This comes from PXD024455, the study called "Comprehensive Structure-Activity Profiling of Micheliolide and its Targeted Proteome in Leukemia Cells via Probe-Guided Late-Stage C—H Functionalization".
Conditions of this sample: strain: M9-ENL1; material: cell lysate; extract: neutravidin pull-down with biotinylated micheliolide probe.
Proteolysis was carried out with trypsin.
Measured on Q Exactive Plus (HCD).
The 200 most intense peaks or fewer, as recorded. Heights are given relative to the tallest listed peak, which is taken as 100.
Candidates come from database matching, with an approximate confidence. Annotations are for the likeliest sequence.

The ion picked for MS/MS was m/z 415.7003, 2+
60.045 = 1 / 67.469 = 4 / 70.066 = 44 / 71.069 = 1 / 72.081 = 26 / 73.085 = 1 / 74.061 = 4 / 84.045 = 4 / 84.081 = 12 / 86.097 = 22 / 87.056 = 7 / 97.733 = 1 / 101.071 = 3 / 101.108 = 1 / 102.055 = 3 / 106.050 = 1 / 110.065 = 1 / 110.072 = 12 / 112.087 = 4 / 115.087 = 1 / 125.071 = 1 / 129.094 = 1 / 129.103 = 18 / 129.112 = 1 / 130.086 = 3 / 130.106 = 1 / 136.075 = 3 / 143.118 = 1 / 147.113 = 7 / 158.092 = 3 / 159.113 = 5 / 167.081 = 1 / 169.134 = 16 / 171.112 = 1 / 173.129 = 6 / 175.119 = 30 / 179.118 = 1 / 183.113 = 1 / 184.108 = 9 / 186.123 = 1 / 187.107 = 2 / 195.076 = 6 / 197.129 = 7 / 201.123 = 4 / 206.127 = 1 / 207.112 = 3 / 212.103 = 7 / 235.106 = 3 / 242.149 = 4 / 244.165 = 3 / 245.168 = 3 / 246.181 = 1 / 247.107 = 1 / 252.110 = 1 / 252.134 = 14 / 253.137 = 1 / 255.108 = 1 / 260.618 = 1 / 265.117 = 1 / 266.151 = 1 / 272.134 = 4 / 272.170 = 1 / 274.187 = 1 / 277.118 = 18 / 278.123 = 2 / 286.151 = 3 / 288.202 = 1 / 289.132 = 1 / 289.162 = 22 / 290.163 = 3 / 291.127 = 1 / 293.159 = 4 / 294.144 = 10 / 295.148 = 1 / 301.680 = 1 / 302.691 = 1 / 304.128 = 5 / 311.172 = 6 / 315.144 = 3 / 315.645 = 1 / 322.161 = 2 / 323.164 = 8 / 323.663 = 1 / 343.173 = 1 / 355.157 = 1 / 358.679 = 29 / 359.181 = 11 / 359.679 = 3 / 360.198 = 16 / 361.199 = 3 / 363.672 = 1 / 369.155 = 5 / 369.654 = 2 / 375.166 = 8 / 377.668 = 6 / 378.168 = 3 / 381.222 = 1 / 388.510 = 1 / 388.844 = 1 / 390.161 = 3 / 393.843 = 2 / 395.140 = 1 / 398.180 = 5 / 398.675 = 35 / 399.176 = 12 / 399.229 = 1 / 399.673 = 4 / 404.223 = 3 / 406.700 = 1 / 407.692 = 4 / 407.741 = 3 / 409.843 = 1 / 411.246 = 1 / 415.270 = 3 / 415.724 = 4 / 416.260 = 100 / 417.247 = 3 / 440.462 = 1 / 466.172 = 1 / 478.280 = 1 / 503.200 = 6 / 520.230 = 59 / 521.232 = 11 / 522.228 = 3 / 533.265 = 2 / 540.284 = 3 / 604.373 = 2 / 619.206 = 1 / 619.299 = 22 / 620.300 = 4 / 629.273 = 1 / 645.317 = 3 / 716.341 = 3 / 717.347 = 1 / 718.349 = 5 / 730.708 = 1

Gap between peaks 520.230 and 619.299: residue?
A difference of 99.069 is observed; it matches valine (V), residue mass 99.068.

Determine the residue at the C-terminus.
Arginine, written R.

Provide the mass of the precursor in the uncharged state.
829.386 Da; that is (m/z − 1.00728) times 2.

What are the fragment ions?
y(1)+	175.119
y(2)+	289.162
y(3)+	360.198
y(4)+	520.230
y(4)++	260.618
y(5)+	619.299
y(6)++	358.679
b(2)+	212.103
b(3)+	311.172
y(1)-NH3+	158.092
y(2)-NH3+	272.134
y(3)-NH3+	343.173
y(4)-NH3+	503.200
b(2)-NH3+	195.076
b(3)-H2O+	293.159
b(3)-NH3+	294.144
a(1)+	87.056
a(2)+	184.108
prec-H2O++	406.700
internal-PV-CO	169.134
internal-PV	197.129
immonium P	70.066
immonium V	72.081
immonium R-NH3	112.087
immonium R	129.112
immonium P 13C	71.069
immonium V 13C	73.085
y(2)+ 13C	290.163
b(3)-NH3+ 13C	295.148
y(6)++ 13C	359.181
y(3)+ 13C	361.199
y(4)+ 13C	521.232
y(5)+ 13C	620.300

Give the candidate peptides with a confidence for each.
NPVC[Carbamidomethyl]ANR
P(correct): 99%

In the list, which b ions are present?
b2 and b3.

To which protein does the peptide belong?
DNA replication licensing factor MCM6 (MCM6, Q14566), residues 182 to 188.

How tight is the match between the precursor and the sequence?
Theoretical m/z 415.7005; mass error -0.5 ppm.

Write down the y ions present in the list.
y1, y2, y3, y4, y5 and y6.